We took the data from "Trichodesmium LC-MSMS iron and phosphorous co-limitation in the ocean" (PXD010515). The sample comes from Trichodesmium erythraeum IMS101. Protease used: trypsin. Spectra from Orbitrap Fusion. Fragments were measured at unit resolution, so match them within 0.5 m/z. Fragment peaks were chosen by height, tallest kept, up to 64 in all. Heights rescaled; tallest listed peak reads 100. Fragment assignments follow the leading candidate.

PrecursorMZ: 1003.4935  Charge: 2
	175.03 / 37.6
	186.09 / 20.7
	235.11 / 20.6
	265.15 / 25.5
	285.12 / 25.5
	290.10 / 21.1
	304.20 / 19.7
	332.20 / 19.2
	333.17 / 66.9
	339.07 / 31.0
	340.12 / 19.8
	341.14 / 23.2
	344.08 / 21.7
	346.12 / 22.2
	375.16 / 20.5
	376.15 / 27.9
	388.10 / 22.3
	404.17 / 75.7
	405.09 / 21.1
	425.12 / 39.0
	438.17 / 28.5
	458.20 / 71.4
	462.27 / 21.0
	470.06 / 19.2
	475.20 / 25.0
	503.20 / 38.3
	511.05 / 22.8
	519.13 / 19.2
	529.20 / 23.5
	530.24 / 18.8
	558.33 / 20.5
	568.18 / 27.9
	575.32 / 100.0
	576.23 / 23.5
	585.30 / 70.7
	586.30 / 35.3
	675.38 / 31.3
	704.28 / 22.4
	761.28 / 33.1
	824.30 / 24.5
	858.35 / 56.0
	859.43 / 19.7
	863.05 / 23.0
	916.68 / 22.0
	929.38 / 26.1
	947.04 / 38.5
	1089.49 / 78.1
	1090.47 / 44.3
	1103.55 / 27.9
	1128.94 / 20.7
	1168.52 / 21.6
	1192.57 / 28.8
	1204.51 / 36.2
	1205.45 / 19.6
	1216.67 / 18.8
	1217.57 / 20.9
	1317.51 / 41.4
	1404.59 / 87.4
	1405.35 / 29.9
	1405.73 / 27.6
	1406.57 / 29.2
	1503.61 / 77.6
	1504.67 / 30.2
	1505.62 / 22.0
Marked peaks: y4 = 575.32; y12 = 1404.59; y9 = 1089.49; y13 = 1503.61; b4 = 404.17; b6-NH3 = 585.30; b3 = 333.17; y7 = 858.35; y9 13C = 1090.47; y11 = 1317.51; b5 = 503.20; y1 = 175.03; y10 = 1204.51; b6-NH3 13C = 586.30; y6 = 761.28; y13 13C = 1504.67; a4 = 376.15; y8 = 929.38; a5 = 475.20; y4 13C = 576.23; y2-NH3 = 344.08; b4 13C = 405.09; y3 = 462.27; a12 = 1217.57; y4-NH3 = 558.33; y7 13C = 859.43; y10 13C = 1205.45
Candidate sequences:
- FANAVVSLDC[Carbamidomethyl]APADITWR, probability 0.99
PTMs: carbamidomethylation on C10 | Precursor error: -0.1 ppm | Source protein: L-threonine aldolase (Tery_1646, Q115A4)